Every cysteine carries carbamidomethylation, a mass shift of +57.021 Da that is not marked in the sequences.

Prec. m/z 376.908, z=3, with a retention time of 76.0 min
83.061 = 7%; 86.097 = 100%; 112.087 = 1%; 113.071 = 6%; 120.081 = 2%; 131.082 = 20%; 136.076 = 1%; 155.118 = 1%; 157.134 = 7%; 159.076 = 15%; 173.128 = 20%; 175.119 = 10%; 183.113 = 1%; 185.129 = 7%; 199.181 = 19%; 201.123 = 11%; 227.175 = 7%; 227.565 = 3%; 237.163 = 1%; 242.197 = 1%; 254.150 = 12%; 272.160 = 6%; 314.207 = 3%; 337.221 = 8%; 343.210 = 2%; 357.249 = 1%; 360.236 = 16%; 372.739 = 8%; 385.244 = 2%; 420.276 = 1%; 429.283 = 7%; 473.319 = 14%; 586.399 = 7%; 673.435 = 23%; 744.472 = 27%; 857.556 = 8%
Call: ASLLASLLGKR, confident, 99%
Bond coverage: 8 of 10 | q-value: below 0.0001 | Organism: Myxococcus xanthus | Observed mass: 1127.702 Da | Residues whose order the peaks leave open: A1-S2, G9-K10
Assigned peaks: y1 (175.119), y3 (360.236), y4 (473.319), y4^2 (237.163), y5 (586.399), y6 (673.435), y6^2 (337.221), y7 (744.472), y7^2 (372.739), y8 (857.556), y8^2 (429.283), b2 (159.076), b3 (272.160), b4 (385.244), y3-NH3 (343.210), y8-H2O^2 (420.276), b3-H2O (254.150), a2 (131.082), a4 (357.249), LA-CO internal (157.134), SL-CO internal (173.128), SL-H2O internal (183.113), LA internal (185.129), LL-CO internal (199.181), SL internal (201.123), LL internal (227.175), SLL internal (314.207), immonium L/I (86.097), immonium R-NH3 (112.087)

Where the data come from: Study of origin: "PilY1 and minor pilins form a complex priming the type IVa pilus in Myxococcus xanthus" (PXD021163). Sample species: Myxococcus xanthus DK 1622. Experimental condition: strain: DK1622 derivative. Proteolytic enzyme: trypsin. Tandem mass spectra were obtained on Q Exactive.